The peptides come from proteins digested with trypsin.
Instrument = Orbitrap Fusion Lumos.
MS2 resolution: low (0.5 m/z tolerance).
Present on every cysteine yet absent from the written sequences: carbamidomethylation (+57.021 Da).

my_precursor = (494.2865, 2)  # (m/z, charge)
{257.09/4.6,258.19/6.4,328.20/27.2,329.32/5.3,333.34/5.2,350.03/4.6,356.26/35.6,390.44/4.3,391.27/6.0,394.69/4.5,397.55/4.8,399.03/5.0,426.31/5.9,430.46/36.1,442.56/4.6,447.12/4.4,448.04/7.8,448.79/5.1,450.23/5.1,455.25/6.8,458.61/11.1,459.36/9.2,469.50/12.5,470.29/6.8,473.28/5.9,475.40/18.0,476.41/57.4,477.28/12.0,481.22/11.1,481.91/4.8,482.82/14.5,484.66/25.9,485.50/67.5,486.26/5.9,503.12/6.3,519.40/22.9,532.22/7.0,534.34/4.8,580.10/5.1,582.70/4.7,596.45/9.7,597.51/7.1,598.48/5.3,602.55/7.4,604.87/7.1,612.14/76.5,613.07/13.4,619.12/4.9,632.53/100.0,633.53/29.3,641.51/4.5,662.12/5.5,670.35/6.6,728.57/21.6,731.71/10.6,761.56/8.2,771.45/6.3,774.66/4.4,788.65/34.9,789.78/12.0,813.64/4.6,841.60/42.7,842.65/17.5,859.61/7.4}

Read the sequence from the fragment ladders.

Precursor m/z = 494.2865, charge = 2+, neutral mass = 986.558 Da.

y series, C-terminal end first, starting from the mass of water plus a proton (19.018):
y(n) 519.40: +500.38 = an unassigned stretch
y(n) 632.53: +113.13 = L/I
y(n) 731.71: +99.18 = V
y(n) 788.65: +56.94 = G
y(n) 859.61: +70.96 = A
Final y -> MH+: 127.96 = a gap, perhaps K/Q, or A + G

b ions read from the N-terminal end; the starting point is a proton (1.007):
b(n) 356.26: +355.25 = an unassigned stretch
b(n) 469.50: +113.24 = L/I
b(n) 597.51: +128.01 = K/Q
b(n) 728.57: +131.06 = M
b(n) 841.60: +113.03 = L/I
From the last b ion up to MH+ less water: 127.96 = K/Q

Result: [127.96]AGVL(K/Q)ML(K/Q), incomplete where a mass is shown. Each L may be isoleucine.

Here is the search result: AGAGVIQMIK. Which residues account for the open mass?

Gap 127.96 -> AG (128.059)
Peptide mass: 986.558 Da (calculated).

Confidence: 99%
Explained peaks: b5 356.26; y8++ 430.46; b6 469.50; precursor-H2O++ 485.50; y4 519.40; b7 597.51; y5 632.53; y5 isotope 633.53; b8 728.57; y6 731.71; y7 788.65; y7 isotope 789.78; a9 813.64; b9 841.60; y8 859.61